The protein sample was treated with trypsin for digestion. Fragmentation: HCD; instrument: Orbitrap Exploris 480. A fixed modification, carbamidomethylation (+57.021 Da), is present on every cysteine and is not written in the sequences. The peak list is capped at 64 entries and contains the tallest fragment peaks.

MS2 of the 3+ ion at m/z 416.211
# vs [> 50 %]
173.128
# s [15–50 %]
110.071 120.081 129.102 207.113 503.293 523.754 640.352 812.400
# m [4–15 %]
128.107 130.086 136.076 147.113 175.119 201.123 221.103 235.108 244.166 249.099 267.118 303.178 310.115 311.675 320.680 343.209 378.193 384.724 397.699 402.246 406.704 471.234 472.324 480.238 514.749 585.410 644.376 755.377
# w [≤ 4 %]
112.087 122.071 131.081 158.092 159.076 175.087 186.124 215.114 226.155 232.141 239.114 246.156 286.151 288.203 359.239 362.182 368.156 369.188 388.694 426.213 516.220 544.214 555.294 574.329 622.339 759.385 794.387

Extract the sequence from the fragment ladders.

Precursor neutral mass is 1245.611 Da (m/z 416.211, charge state 3+).

y fragments, read from the C-terminus, starting with one water and one proton (19.018):
y1 175.119: +156.101 = R
y2 232.141: +57.022 = G
y3 303.178: +71.037 = A
y4 402.246: +99.068 = V
y5 503.293: +101.047 = T
y6 640.352: +137.059 = H
y7 755.377: +115.025 = D
y8 812.400: +57.023 = G
Intact peptide (MH+) less the final y ion: 434.22 = residues left unassigned

Putting the steps together: <434.22>GDHTVAGR. This is not a full sequence.

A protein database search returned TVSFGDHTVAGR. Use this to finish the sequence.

- TVSF: calculated 434.217, observed 434.22
Peptide mass: 1245.610 Da (calculated).

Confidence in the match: 99%
Marked peaks: 110.07 = imm. H, 112.09 = imm. R-NH3, 120.08 = imm. F, 158.09 = y1-NH3, 173.13 = a2, 175.12 = y1, 201.12 = b2, 207.11 = int SF-CO, 215.11 = y2-NH3, 221.10 = int HT-H2O, 232.14 = y2, 235.11 = int SF, 239.11 = int HT, 286.15 = y3-NH3, 303.18 = y3, 310.12 = int GDH, 311.68 = y6-H2O^2, 320.68 = y6^2, 369.19 = y7-H2O^2, 378.19 = y7^2, 397.70 = y8-H2O^2, 402.25 = y4, 406.70 = y8^2, 471.23 = y9-H2O^2, 480.24 = y9^2, 503.29 = y5, 514.75 = y10-H2O^2, 523.75 = y10^2, 622.34 = y6-H2O, 640.35 = y6, 755.38 = y7, 794.39 = y8-H2O, 812.40 = y8